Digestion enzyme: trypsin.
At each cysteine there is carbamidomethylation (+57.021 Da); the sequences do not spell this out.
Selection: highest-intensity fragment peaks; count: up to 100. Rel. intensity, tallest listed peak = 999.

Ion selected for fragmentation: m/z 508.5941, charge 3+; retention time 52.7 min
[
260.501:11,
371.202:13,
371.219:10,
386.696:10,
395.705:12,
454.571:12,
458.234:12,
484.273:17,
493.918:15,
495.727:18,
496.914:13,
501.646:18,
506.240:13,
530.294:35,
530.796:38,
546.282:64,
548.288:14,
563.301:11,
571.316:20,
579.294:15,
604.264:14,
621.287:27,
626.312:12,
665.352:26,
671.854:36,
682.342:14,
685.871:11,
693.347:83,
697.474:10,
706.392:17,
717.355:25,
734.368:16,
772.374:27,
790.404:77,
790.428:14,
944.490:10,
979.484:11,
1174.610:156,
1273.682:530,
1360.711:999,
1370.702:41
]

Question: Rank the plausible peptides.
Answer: YSVDRLPFELER, 99%

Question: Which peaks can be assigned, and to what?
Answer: y4 546.282 | y5 693.347 | y6 790.404 | y6^2+ 395.705 | y8^2+ 530.294 | y9 1174.610 | y10 1273.682 | y11 1360.711 | b5 621.287 | b6 734.368 | y6-H2O^2+ 386.696 | y9-NH3^2+ 579.294 | y11-H2O^2+ 671.854 | b5-NH3 604.264 | b6-NH3 717.355 | internal VDR 371.202 | internal SVDR 458.234 | y8^2+ M+1 530.796

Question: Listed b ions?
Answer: b5 and b6.

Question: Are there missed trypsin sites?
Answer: Yes; the enzyme missed 1, after R5.

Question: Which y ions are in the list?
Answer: y4, y5, y6, y8, y9, y10 and y11.